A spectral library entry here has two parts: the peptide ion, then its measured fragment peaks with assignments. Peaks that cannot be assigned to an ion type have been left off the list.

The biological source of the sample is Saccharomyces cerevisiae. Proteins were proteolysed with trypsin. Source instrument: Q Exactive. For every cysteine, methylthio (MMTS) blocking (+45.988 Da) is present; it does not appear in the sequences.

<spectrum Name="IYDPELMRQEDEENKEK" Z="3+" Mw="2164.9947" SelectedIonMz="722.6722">
<MZ>249.1587 258.1439 277.1535 340.1861 392.1785 404.2491 518.2908 647.3278 776.3723 879.4076 887.9135 888.4219 945.4259 1026.9619 1027.4606</MZ>
<intensity>999 80 177 45 91 50 76 63 182 86 744 916 387 86 149</intensity>
<annotation>"a(2)" "y(2)-H2O" "b(2)" "internal PEL" "b(3)" "y(3)" "y(4)" "y(5)" "y(6)" "y(14)-NH3²⁺" "y(14)²⁺" "y(14)²⁺ 13C" "y(15)²⁺" "y(16)²⁺" "y(16)²⁺ 13C"</annotation>
</spectrum>
Match probability: 0.99

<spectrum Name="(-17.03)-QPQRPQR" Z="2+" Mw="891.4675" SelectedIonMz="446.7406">
<MZ>70.0656 84.0447 101.0711 112.0869 158.0920 175.1187 181.0965 209.0912 303.1796 337.1507 383.2054 400.2304 438.2291 493.2523 539.3016 718.3641</MZ>
<intensity>367 234 340 237 165 999 216 285 79 195 94 706 79 391 105 149</intensity>
<annotation>"imm(P)" "a(1)" "imm(Q)" "imm(R-NH3)" "y(1)-NH3" "y(1)" "a(2)" "b(2)" "y(2)" "b(3)" "y(3)-NH3" "y(3)" "p-NH3²⁺" "b(4)" "y(4)-NH3" "b(6)"</annotation>
</spectrum>
Match probability: 0.99

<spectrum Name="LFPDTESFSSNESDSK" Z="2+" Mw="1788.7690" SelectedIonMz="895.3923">
<MZ>129.1018 147.1123 213.0858 216.0985 233.1652 234.1447 244.0916 443.1794 853.3487 1000.4199 1317.5425 1432.5573 1529.6205</MZ>
<intensity>343 283 827 240 580 342 999 192 688 362 361 329 793</intensity>
<annotation>"y(1)-H2O" "y(1)" "internal PD" "internal NE-CO" "a(2)" "y(2)" "internal NE" "internal PDTE" "y(8)" "y(9)" "y(12)" "y(13)" "y(14)"</annotation>
</spectrum>
Match probability: 0.99

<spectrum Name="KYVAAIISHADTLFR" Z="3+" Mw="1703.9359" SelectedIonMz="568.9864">
<MZ>120.0804 136.0752 143.1168 157.1330 171.1116 175.1180 185.1275 225.0977 235.1427 242.1483 256.1649 263.1381 274.1541 275.1376 292.1635 334.1734 355.2345 373.2204 405.2112 430.2208 473.7402 530.2802 536.3163 646.3923 651.3433 657.8598 707.3923 722.3781 846.5106 859.4430 946.4684 1059.5532 1172.6479 1314.7076</MZ>
<intensity>553 692 68 525 93 342 190 53 612 325 234 179 48 81 94 163 87 68 197 90 81 176 432 220 349 92 180 734 55 415 999 553 54 58</intensity>
<annotation>"imm(F)" "imm(Y)" "internal VA-CO" "internal AI-CO" "internal VA" "y(1)" "internal AI" "internal SH" "internal YV-CO" "internal VAA" "internal AAI" "internal YV" "b(2)-H2O" "b(2)-NH3" "b(2)" "internal YVA" "internal VAAI" "b(3)-H2O" "internal YVAA" "y(7)²⁺" "y(8)²⁺" "y(9)²⁺" "y(4)" "b(6)" "y(5)" "y(12)²⁺" "y(13)²⁺" "y(6)" "b(8)" "y(7)" "y(8)" "y(9)" "y(10)" "y(12)"</annotation>
</spectrum>
Match probability: 0.99

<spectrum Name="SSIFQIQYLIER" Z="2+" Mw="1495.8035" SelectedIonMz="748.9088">
<MZ>120.0807 136.0753 147.0759 173.1276 175.0708 175.1186 201.1236 214.1550 215.1383 233.1645 242.1487 243.1331 261.1589 270.1444 276.1333 288.1548 304.1606 389.2186 405.2123 417.2477 435.2226 522.7891 530.3311 545.2738 693.3912 803.4313 804.4247 821.4489 934.5323 1062.5914 1209.6604</MZ>
<intensity>996 357 47 181 95 492 150 40 158 116 97 103 91 695 411 291 174 131 37 186 108 36 195 40 414 83 128 917 999 695 752</intensity>
<annotation>"imm(F)" "imm(Y)" "a(2)" "internal SI-CO" "b(2)" "y(1)" "internal SI" "internal QI-CO" "internal IE-CO" "internal IF-CO" "internal QI" "internal IE" "internal IF" "b(3)-H2O" "internal FQ" "b(3)" "y(2)" "internal IFQ" "internal IQY" "y(3)" "b(4)" "y(8)-H2O²⁺" "y(4)" "b(5)-H2O" "y(5)" "y(6)-H2O" "b(7)" "y(6)" "y(7)" "y(8)" "y(9)"</annotation>
</spectrum>
Match probability: 0.99

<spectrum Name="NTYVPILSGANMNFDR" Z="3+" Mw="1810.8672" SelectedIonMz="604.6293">
<MZ>136.0752 175.1184 188.1025 198.0869 216.0975 324.2275 361.1503 379.1596 437.2122 478.2311 551.2562 575.2868 682.2919 796.3374 867.3789 924.3898 1011.4261 1124.5100</MZ>
<intensity>999 372 97 197 195 70 96 285 101 220 369 87 187 423 95 208 487 215</intensity>
<annotation>"imm(Y)" "y(1)" "a(2)" "b(2)-H2O" "b(2)" "internal PIL" "b(3)-H2O" "b(3)" "y(3)" "b(4)" "y(4)" "b(5)" "y(5)" "y(6)" "y(7)" "y(8)" "y(9)" "y(10)"</annotation>
</spectrum>
Match probability: 0.99